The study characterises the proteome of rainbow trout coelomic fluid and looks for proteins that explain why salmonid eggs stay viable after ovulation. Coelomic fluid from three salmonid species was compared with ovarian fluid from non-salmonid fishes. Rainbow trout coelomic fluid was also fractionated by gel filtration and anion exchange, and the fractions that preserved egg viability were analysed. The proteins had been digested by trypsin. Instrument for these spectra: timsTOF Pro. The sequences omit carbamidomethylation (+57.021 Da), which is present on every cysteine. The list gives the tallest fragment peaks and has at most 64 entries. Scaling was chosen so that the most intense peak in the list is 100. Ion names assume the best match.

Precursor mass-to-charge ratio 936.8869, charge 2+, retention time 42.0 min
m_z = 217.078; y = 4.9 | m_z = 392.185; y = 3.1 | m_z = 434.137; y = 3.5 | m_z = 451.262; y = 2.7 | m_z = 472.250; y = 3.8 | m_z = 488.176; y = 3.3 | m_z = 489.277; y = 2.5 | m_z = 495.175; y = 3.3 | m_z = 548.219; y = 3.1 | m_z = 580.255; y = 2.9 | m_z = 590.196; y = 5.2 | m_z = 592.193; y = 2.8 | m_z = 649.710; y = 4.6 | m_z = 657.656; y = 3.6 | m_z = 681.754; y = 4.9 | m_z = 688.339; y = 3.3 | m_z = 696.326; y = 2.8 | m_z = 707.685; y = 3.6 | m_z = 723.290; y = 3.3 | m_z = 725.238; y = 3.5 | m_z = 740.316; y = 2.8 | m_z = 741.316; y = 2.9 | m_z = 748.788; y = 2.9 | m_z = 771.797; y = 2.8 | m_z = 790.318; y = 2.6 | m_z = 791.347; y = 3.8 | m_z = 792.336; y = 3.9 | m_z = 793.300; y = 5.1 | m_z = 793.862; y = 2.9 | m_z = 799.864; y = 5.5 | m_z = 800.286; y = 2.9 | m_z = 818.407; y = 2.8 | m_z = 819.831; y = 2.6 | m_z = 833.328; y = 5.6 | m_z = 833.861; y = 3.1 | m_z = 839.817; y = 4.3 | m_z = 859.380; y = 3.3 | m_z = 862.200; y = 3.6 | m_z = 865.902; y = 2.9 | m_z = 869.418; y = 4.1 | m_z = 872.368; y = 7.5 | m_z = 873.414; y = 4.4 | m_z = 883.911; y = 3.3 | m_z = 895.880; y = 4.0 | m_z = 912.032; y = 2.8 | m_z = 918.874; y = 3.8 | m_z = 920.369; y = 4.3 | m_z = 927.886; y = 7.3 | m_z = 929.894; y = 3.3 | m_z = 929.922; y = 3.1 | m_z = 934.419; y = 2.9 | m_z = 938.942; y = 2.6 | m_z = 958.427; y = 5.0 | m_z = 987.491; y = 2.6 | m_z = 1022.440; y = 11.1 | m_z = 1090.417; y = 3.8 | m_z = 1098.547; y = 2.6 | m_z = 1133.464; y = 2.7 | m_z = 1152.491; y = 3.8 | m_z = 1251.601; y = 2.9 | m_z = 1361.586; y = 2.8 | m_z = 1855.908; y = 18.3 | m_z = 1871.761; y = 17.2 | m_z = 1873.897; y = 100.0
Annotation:
y4: 489.277
y8: 1022.440
b2 +TD: 217.078
b4 +DY: 495.175
b6 +LD: 723.290
y4-NH3: 472.250
y9-NH3: 1133.464
y11-NH3: 1361.586
b7-H2O: 833.328
b9-H2O: 1090.417
precursor-H2O^2: 927.886
Sequence: TDDYLDQPCM[Oxidation]ESINR
Assignment confidence: good
Also possible: -
Formula: C75H117N21O31S2
Mass error: -3.9 ppm
Backbone bonds with an ion: 5 of 14
Precursor neutral mass: 1871.759 Da